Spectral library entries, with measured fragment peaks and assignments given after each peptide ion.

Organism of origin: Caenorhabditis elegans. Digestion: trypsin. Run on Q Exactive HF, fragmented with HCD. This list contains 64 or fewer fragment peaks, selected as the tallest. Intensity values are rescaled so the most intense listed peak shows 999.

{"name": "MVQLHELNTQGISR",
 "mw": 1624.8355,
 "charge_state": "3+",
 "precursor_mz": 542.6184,
 "mz_array": [119.05,120.08,129.10,130.09,136.08,147.04,147.11,158.10,175.12,181.06,181.10,196.14,199.18,203.12,224.14,228.13,231.12,245.12,246.18,247.11,251.15,258.08,262.15,267.11,271.14,272.17,275.10,292.13,349.15,356.23,359.18,362.18,379.21,380.19,384.22,391.20,409.25,432.26,451.76,491.23,495.26,519.30,530.26,533.78,547.29,560.31,577.80,607.32,636.37,646.36,661.37,689.36,738.37,739.39,775.41,792.46,834.45,888.50,889.48,903.48,904.50,920.52,1017.53,1154.60],
 "intensity_array": [46,56,119,52,999,66,110,113,51,34,337,15,19,290,17,61,65,20,68,16,41,36,58,35,75,33,77,126,19,15,20,16,18,32,50,38,74,219,58,15,61,17,18,14,46,58,43,15,41,18,58,35,19,15,59,331,17,34,14,89,55,17,40,19],
 "ion": ["","","","","","","","","y1","","","","","a2","","","b2","y2-NH3","","","","","y2","","","","","","","","b3","int. LHE-H2O","y7-H2O++","int. LHE","","","","y4","","","","","","b9++","","y5","y10++","","","","y6","y12-H2O++","b6","y13-NH3++","y7","","","y8","","","","","y9","y10"]}
Confidence: 0.99

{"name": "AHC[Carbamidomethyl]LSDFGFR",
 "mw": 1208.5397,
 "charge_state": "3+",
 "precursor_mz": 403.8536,
 "mz_array": [86.10,120.08,129.10,173.13,175.12,185.08,209.10,228.91,369.13,379.21,526.27],
 "intensity_array": [401,999,63,69,127,62,345,102,102,375,82],
 "ion": ["imm(L/I)","imm(F)","","","y1","","b2","","b3","y3","y4"]}
Confidence: 0.99

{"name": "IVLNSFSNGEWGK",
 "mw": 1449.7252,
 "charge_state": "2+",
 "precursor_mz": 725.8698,
 "mz_array": [120.08,129.10,185.16,204.13,207.75,213.16,228.13,228.69,228.71,390.22,576.28,641.49,1011.46,1125.49,1238.57,1239.55],
 "intensity_array": [82,116,999,89,83,867,95,137,100,118,100,89,115,264,145,127],
 "ion": ["imm(F)","y1-H2O","a2","y2","","b2","int. LN","","","y3","y5","","y9","y10","y11",""]}
Confidence: 0.99